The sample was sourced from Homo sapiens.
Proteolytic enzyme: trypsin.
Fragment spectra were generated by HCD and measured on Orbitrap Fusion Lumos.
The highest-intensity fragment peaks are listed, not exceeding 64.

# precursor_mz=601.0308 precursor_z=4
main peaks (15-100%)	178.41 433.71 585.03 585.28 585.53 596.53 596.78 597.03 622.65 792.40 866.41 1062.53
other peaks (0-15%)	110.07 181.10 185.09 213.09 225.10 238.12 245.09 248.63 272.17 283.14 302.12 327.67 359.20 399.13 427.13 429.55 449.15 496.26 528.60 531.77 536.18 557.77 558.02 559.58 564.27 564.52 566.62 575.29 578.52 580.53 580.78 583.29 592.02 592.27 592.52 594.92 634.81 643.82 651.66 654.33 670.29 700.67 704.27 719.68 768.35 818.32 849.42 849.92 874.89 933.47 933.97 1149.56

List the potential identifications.
M[Oxidation]PGM[Oxidation]SPANPSLHSPVPDASHSPR
Estimated probability: 0.98

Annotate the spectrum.
585.28 = p-CH4SO^4+ isotope; 596.78 = p-NH3^4+; 585.53 = p-CH4SO^4+ 2nd isotope; 585.03 = p-CH4SO^4+; 866.41 = y8; 597.03 = p-NH3^4+ isotope; 433.71 = y8^2+; 596.53 = p-H2O^4+; 622.65 = y18^3+; 1062.53 = y10; 792.40 = y15^2+; 327.67 = y6^2+; 528.60 = y15^3+; 575.29 = y11^2+; 643.82 = y12^2+; 245.09 = b2; 359.20 = y3; 429.55 = y12^3+; 654.33 = y6; 110.07 = imm. H; 531.77 = y10^2+; 583.29 = y5; 248.63 = y4^2+; 496.26 = y4; 768.35 = b15^2+; 818.32 = b8; 181.10 = b2-CH4SO; 719.68 = y21^3+; 564.27 = y22^4+; 225.10 = int HS; 933.97 = y18^2+ isotope; 564.52 = y22^4+ isotope; 634.81 = y12-H2O^2+; 1149.56 = y11; 213.09 = int PD; 651.66 = y19^3+; 536.18 = b5; 704.27 = b7; 849.92 = y16^2+ isotope; 933.47 = y18^2+; 700.67 = y20^3+; 566.62 = y16^3+; 302.12 = b3; 283.14 = int PAN; 670.29 = b13^2+; 238.12 = b3-CH4SO; 185.09 = int SP; 849.42 = y16^2+; 449.15 = b4; 272.17 = y2